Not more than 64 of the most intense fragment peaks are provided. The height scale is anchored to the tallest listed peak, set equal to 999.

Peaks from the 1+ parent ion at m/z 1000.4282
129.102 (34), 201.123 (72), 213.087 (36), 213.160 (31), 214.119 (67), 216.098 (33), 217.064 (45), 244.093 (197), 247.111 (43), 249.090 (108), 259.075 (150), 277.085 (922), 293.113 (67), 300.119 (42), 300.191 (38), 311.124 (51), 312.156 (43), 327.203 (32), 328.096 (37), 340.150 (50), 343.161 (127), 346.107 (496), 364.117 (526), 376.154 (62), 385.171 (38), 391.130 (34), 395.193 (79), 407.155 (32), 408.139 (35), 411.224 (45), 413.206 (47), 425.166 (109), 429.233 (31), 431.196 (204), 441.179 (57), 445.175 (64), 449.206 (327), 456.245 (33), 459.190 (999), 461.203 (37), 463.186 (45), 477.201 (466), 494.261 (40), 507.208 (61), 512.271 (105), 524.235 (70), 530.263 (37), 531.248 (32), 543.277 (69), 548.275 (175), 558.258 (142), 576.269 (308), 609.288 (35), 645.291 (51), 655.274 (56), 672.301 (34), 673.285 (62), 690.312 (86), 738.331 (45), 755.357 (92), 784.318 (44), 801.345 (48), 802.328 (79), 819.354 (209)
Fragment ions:
201.123: int SI
213.087: b2-CH4SO
213.160: int IV
214.119: int VN
216.098: int NE-CO
244.093: int NE
249.090: a2
277.085: b2
293.113: y2-H2O
300.119: b3-CH4SO
300.191: int SIV
311.124: y2
327.203: int IVN
343.161: int VNE
364.117: b3
407.155: y3-H2O
413.206: b4-CH4SO
425.166: y3
429.233: int ESIV
449.206: a4
456.245: int IVNE
459.190: b4-H2O
477.201: b4
507.208: y4-NH3
512.271: b5-CH4SO
524.235: y4
548.275: a5
558.258: b5-H2O
576.269: b5
672.301: b6-H2O
673.285: b6-NH3
690.312: b6
755.357: b7-CH4SO
801.345: b7-H2O
802.328: b7-NH3
819.354: b7
Plausible peptides: {"M[+15.9949]ESIVNEY": "confident, 99%"}
Neutral mass: 999.421 Da

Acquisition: The sample under study is from Homo sapiens. Undigested sample; no protease applied. The measurements used Q Exactive as the mass spectrometer and HCD for fragmentation.